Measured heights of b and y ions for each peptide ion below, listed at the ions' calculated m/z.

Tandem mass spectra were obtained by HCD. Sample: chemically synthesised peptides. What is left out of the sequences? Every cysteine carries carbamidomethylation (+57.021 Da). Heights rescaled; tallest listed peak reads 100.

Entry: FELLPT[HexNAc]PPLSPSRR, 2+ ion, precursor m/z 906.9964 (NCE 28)
- {175.12, 29} = y1
- {277.12, 60} = b2
- {390.20, 100} = b3
- {455.27, 24} = y8^2
- {503.29, 21} = b4
- {515.30, 6} = y4
- {602.34, 9} = y5
- {655.86, 59} = y10^2
- {712.40, 16} = y11^2
- {768.94, 54} = y12^2
- {909.53, 35} = y8
- {1310.71, 31} = y10
- {1638.87, 5} = b13

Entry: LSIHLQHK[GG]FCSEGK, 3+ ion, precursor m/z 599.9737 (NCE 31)
- {147.11, 25} = y1
- {201.12, 18} = b2
- {204.13, 44} = y2
- {415.24, 9} = b7^2
- {420.21, 14} = y4
- {451.27, 9} = b4
- {485.23, 8} = y7^2
- {536.31, 12} = b8^2
- {553.76, 19} = y8^2
- {564.35, 8} = b5
- {580.24, 22} = y5
- {674.33, 46} = y10^2
- {727.31, 35} = y6
- {742.86, 100} = y11^2
- {797.89, 10} = b12^2
- {799.40, 43} = y12^2
- {842.91, 68} = y13^2
- {969.45, 17} = y7
- {1106.50, 12} = y8
- {1347.65, 9} = y10

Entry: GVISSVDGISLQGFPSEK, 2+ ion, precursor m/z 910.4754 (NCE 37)
- {147.11, 7} = y1
- {157.10, 12} = b2
- {270.18, 12} = b3
- {276.16, 10} = y2
- {357.21, 5} = b4
- {363.19, 15} = y3
- {444.25, 2} = b5
- {460.24, 100} = y4
- {607.31, 13} = y5
- {664.33, 23} = y6
- {792.39, 7} = y7
- {905.47, 4} = y8
- {992.50, 16} = y9
- {1162.61, 5} = y11
- {1277.64, 6} = y12

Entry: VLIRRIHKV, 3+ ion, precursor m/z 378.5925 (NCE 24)
- {118.09, 4} = y1
- {246.18, 2} = y2
- {319.73, 1} = b5^2
- {444.80, 14} = b7^2
- {461.31, 5} = y7^2
- {508.85, 31} = b8^2
- {517.85, 100} = y8^2

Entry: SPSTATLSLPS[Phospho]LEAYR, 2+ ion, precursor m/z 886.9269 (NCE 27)
- {175.12, 22} = y1
- {185.09, 15} = b2
- {338.18, 12} = y2
- {373.17, 8} = b4
- {409.22, 17} = y3
- {444.21, 35} = b5
- {538.26, 10} = y4
- {545.26, 25} = b6
- {651.35, 10} = y5
- {658.34, 34} = b7
- {745.37, 14} = b8
- {858.46, 36} = b9
- {915.40, 95} = y7
- {1028.48, 33} = y8
- {1115.51, 100} = y9
- {1228.60, 32} = y10
- {1329.65, 39} = y11
- {1400.68, 18} = y12

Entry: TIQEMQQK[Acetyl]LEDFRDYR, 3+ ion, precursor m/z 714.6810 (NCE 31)
- {175.12, 2} = y1
- {215.14, 12} = b2
- {338.18, 62} = y2
- {343.20, 3} = b3
- {378.69, 8} = y5^2
- {472.24, 3} = b4
- {500.73, 2} = y7^2
- {557.27, 5} = y8^2
- {642.32, 9} = y9^2
- {706.35, 12} = y10^2
- {756.38, 10} = y5
- {770.38, 24} = y11^2
- {835.90, 36} = y12^2
- {871.41, 2} = y6
- {900.42, 53} = y13^2
- {964.45, 100} = y14^2
- {1113.53, 2} = y8

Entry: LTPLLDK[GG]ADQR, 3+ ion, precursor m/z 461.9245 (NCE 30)
- {175.12, 9} = y1
- {215.14, 41} = b2
- {245.12, 1} = y4^2
- {303.18, 86} = y2
- {312.19, 2} = b3
- {366.19, 5} = y5^2
- {418.20, 22} = y3
- {423.71, 4} = y6^2
- {425.28, 1} = b4
- {480.25, 14} = y7^2
- {489.24, 29} = y4
- {536.79, 11} = y8^2
- {585.32, 100} = y9^2
- {635.84, 6} = y10^2
- {653.39, 3} = b6
- {731.38, 22} = y5
- {846.41, 38} = y6
- {959.49, 53} = y7
- {1072.57, 15} = y8

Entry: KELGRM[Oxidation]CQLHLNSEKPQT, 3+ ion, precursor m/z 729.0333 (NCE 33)
- {120.07, 14} = y1
- {248.12, 12} = y2
- {258.14, 11} = b2
- {345.18, 100} = y3
- {473.27, 16} = y4
- {510.24, 11} = b8^2
- {527.27, 15} = y9^2
- {566.78, 10} = b9^2
- {584.35, 4} = b5
- {602.31, 5} = y5
- {635.31, 40} = b10^2
- {689.35, 11} = y6
- {691.86, 19} = b11^2
- {748.88, 15} = b12^2
- {792.39, 11} = b13^2
- {803.39, 24} = y7
- {856.91, 29} = b14^2
- {916.47, 17} = y8
- {920.96, 24} = b15^2
- {1053.53, 9} = y9
- {1132.56, 12} = b9

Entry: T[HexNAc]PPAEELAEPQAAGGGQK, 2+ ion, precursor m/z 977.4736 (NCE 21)
- {446.24, 12} = y5
- {517.27, 11} = y6
- {776.88, 41} = y16^2
- {813.42, 100} = y9
- {825.41, 11} = y17^2
- {942.46, 37} = y10
- {1013.50, 31} = y11
- {1126.59, 10} = y12
- {1141.53, 5} = b9
- {1255.63, 11} = y13
- {1384.67, 5} = y14
- {1552.76, 6} = y16

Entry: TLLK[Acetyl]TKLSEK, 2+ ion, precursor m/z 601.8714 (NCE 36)
- {147.11, 25} = y1
- {215.14, 100} = b2
- {276.16, 8} = y2
- {328.22, 7} = b3
- {363.19, 33} = y3
- {438.26, 25} = y7^2
- {476.27, 30} = y4
- {494.81, 56} = y8^2
- {498.33, 7} = b4
- {551.35, 16} = y9^2
- {599.38, 3} = b5
- {604.37, 29} = y5
- {705.41, 88} = y6
- {840.56, 5} = b7
- {875.52, 79} = y7
- {927.59, 2} = b8
- {988.60, 87} = y8
- {1101.69, 3} = y9

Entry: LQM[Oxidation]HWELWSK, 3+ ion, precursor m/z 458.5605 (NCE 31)
- {147.11, 50} = y1
- {234.14, 100} = y2
- {242.15, 21} = b2
- {263.63, 3} = b4^2
- {389.19, 6} = b3
- {420.22, 55} = y3
- {493.25, 52} = y7^2
- {526.24, 26} = b4
- {533.31, 48} = y4
- {566.77, 69} = y8^2
- {630.80, 21} = y9^2
- {662.35, 58} = y5
- {841.37, 16} = b6
- {848.43, 66} = y6
- {954.45, 8} = b7
- {985.49, 34} = y7

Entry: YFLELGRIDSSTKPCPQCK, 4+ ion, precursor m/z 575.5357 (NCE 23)
- {311.14, 21} = b2
- {395.17, 1} = y6^2
- {424.22, 3} = b3
- {545.26, 8} = y14^3
- {553.27, 2} = b4
- {582.96, 11} = y15^3
- {596.78, 3} = y10^2
- {625.97, 25} = y16^3
- {654.29, 1} = y11^2
- {663.67, 100} = y17^3
- {712.69, 16} = y18^3
- {789.34, 2} = y6